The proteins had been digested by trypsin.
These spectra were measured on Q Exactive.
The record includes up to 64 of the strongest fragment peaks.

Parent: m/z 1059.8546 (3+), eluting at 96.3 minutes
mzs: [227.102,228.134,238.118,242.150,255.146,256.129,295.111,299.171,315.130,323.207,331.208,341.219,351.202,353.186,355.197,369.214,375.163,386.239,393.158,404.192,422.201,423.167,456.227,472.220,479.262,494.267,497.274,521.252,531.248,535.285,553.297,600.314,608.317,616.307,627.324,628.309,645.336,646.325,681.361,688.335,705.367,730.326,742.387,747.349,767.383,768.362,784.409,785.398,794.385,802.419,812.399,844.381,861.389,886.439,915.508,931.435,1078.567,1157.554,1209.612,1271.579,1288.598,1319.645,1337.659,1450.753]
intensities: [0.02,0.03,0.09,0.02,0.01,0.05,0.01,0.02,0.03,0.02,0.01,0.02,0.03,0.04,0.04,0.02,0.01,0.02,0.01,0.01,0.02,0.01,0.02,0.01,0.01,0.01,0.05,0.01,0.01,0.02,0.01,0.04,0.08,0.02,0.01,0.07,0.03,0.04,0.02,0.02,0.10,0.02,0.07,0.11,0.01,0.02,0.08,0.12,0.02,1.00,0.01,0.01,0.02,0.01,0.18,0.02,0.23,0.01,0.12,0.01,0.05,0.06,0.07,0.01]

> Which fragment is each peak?
331.21: y3
494.27: y4
608.32: y6
705.37: y7
353.19: y7++
802.42: y8
915.51: y9
1078.57: y10
1209.61: y11
1337.66: y12
1450.75: y13
228.13: b2
299.17: b3
768.36: b7
1157.55: b10
1288.60: b11
688.34: y7-NH3
785.40: y8-NH3
767.38: y14-H2O++
1271.58: b11-NH3
227.10: int. PE
238.12: int. PGT-H2O
242.15: int. IQ
256.13: int. PGT
295.11: int. MY
315.13: int. NAE
355.20: int. PEK
369.21: int. PGTI
393.16: int. NFM
423.17: int. QMY
472.22: int. PPGGY
497.27: int. PGTIQ
521.25: int. KNFM
553.30: int. PSPGTI
616.31: int. PEKNF
628.31: int. PGTIQM
747.35: int. PEKNFM

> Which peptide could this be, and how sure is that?
INAENPEKNFMPSPGTIQMYLPPGGYGVR, confident, 99%